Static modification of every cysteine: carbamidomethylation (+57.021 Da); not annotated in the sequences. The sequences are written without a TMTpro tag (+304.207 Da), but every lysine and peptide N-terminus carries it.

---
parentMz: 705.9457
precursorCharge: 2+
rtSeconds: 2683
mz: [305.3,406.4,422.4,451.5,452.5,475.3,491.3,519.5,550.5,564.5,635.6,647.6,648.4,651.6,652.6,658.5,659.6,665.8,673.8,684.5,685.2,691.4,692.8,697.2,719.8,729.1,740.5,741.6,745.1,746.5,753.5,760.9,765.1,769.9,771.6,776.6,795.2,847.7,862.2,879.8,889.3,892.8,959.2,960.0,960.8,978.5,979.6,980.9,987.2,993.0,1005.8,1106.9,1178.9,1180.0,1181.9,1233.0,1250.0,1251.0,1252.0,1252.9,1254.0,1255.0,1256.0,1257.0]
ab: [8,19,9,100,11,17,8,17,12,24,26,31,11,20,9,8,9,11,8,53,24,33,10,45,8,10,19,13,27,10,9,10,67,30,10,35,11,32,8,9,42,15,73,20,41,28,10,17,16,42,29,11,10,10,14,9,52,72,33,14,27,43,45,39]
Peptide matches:
1) TLQEALK (0.95)
Molecular formula: C51[13C]14H113N11[15N]4O18 | Matched intensity: 29% | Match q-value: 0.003 | Observed mass: 1409.877 Da | Residues the ladder does not order: none
Peak assignments: 406.4 is b1, 451.5 is y1, 452.5 is y1+i, 491.3 is a2, 519.5 is b2, 564.5 is y2, 635.6 is y3, 647.6 is b3, 648.4 is b3+i, 697.2 is precursor-18^2, 776.6 is b4, 847.7 is b5, 892.8 is y5, 960.8 is b6, 1005.8 is y6

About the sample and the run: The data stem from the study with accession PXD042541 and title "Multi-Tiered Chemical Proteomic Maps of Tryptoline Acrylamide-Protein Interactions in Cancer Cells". The sample originates from Homo sapiens. Experimental condition: strain: Ramos; material: cells. Digestion of the proteins employed trypsin. Ion dissociation was performed by CID. The fragment scans are low resolution (about ±0.5 m/z).